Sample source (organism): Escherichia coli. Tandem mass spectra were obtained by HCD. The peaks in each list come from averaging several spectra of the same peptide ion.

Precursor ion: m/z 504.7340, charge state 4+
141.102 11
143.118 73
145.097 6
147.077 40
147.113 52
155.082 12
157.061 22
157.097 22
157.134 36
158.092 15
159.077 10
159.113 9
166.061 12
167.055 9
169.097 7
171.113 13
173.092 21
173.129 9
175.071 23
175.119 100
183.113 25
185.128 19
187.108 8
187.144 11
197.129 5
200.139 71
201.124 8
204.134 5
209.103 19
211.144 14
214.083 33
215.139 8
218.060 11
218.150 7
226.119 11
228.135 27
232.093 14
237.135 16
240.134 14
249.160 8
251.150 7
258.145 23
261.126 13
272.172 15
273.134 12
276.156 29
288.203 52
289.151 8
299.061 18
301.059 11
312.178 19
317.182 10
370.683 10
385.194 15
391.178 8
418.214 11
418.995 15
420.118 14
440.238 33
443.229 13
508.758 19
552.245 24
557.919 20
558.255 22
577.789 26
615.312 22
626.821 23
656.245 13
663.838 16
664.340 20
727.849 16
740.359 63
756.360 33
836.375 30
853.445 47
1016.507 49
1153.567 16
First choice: SSGIC[Carbamidomethyl]GSDVHYIYHQHR, 99%
Mods: carbamidomethylation on C5
Formula: C86H126N28O27S
Explained intensity: 52%
Bonds covered: 14 of 16
Taxon: Escherichia coli
Annotation: 175.119 -> y1, 143.118 -> int(GI-CO), 740.359 -> y5, 1016.507 -> y7, 853.445 -> y6, 147.077 -> a2, 214.083 -> b3-H2O, 756.360 -> y12^2, 440.238 -> y3, 836.375 -> y13^2, 258.145 -> int(SGI), 626.821 -> y9^2, 175.071 -> b2, 558.255 -> y13^3 isotope, 157.061 -> b2-H2O, 557.919 -> y13^3, 508.758 -> y7^2, 312.178 -> y2, 727.849 -> y11^2, 1153.567 -> y8, 237.135 -> int(VH), 385.194 -> y8^3, 158.092 -> y1-NH3, 420.118 -> int(C[Carbamidomethyl]GSD), 232.093 -> b3, 240.134 -> int(SGI-H2O), 171.113 -> int(GI), 418.214 -> y9^3, 218.060 -> int(C[Carbamidomethyl]G), 370.683 -> y5^2, 289.151 -> y4^2